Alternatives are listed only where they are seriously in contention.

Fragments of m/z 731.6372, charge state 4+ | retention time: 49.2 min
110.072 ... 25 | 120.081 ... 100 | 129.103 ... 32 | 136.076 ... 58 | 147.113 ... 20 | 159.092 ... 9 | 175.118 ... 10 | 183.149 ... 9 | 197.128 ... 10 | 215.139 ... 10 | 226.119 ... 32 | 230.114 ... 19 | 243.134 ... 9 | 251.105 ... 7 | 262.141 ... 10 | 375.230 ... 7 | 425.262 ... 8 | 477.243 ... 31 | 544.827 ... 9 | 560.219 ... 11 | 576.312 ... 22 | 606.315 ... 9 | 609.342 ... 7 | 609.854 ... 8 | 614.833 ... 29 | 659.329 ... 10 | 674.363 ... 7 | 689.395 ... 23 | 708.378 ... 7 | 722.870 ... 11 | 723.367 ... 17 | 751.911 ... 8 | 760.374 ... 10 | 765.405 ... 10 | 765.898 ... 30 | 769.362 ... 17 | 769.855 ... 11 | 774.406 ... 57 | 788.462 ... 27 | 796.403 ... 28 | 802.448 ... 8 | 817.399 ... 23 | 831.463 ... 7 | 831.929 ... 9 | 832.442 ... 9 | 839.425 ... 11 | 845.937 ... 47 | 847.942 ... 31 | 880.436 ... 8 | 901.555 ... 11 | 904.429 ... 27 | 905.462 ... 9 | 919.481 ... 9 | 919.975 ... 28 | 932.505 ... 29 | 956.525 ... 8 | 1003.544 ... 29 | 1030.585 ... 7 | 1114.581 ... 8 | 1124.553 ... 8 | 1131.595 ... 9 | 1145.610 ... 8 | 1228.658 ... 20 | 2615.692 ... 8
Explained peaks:
147.113  y1+
262.141  y2+
375.230  y3+
831.463  y7+
932.505  y8+
1003.544  y9+
1131.595  y10+
1228.658  y11+
614.833  y11++
544.827  b10++
609.342  b11++
774.406  b14++
847.942  b15++
129.103  y1-H2O+
1114.581  y10-NH3+
606.315  y11-NH3++
708.378  b13-H2O++
765.405  b14-H2O++
765.898  b14-NH3++
839.425  b15-NH3++
197.128  int. TL-H2O
215.139  int. TL
226.119  int. PQ
230.114  int. QT
110.072  immonium H
120.081  immonium F
Peptide matches:
1. KPTGLLHLLDEESNFPQATNQTLLDK with an M+1 precursor [probable]
Calculated monoisotopic mass: 2921.5135 Da
Backbone bonds with an ion: 11 of 25
Organism: Homo sapiens
Order not shown by the fragments: K1-D10, E12-N14, N20-L23

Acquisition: Sampled organism(s): Homo sapiens. The sample was digested using trypsin. The data were collected using HCD fragmentation.